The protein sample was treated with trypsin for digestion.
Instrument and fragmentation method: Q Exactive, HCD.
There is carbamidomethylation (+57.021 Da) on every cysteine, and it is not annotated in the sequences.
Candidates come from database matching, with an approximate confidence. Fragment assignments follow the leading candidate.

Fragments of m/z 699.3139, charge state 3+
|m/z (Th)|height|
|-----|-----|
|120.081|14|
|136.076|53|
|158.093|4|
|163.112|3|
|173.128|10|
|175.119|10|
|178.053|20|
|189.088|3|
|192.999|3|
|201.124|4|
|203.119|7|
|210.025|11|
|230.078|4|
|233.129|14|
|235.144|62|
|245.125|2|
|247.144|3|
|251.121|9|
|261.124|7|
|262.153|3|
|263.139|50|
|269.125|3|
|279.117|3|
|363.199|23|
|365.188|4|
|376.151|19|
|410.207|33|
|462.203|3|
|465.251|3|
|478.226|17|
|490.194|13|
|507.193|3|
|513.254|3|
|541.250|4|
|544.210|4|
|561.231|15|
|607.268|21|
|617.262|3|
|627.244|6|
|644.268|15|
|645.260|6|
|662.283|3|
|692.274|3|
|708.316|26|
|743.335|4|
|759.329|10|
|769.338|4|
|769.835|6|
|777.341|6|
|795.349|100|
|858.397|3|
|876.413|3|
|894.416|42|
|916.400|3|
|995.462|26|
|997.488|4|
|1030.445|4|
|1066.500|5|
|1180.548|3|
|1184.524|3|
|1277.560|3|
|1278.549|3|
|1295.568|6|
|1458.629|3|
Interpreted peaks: 175.119 is y1 +R | 262.153 is y2 +S | 363.199 is y3 +T | 478.226 is y4 +D | 607.268 is y5 +E | 708.316 is y6 +T | 795.349 is y7 +S | 894.416 is y8 +V | 995.462 is y9 +T | 1066.500 is y10 +A | 1180.548 is y11 +N | 1295.568 is y12 +D | 1458.629 is y13 +Y | 263.139 is b2 +YV | 410.207 is b3 +F | 541.250 is b4 +M | 158.093 is y1-NH3 | 777.341 is y7-H2O | 876.413 is y8-H2O | 1277.560 is y12-H2O | 1278.549 is y12-NH3 | 769.338 is y14-H2O++ | 769.835 is y14-NH3++ | 235.144 is a2 | 513.254 is a4 | 173.128 is internal-TV-CO | 189.088 is internal-ST | 201.124 is internal-TV | 230.078 is internal-DN | 233.129 is internal-PY-CO | 247.144 is internal-VF | 251.121 is internal-FM-CO | 261.124 is internal-PY | 279.117 is internal-FM | 376.151 is internal-PYD | 490.194 is internal-PYDN | 507.193 is internal-MPYD | 561.231 is internal-PYDNA | 662.283 is internal-PYDNAT | 120.081 is imm. F | 136.076 is imm. Y
Suggested sequence: YVFMPYDNATVSTEDTSR
Confidence: 0.99
Runners-up: none in contention
Modifications: none
Error: -0.3 ppm
Cleavages seen: 16 of 17
Measured neutral mass: 2094.920 Da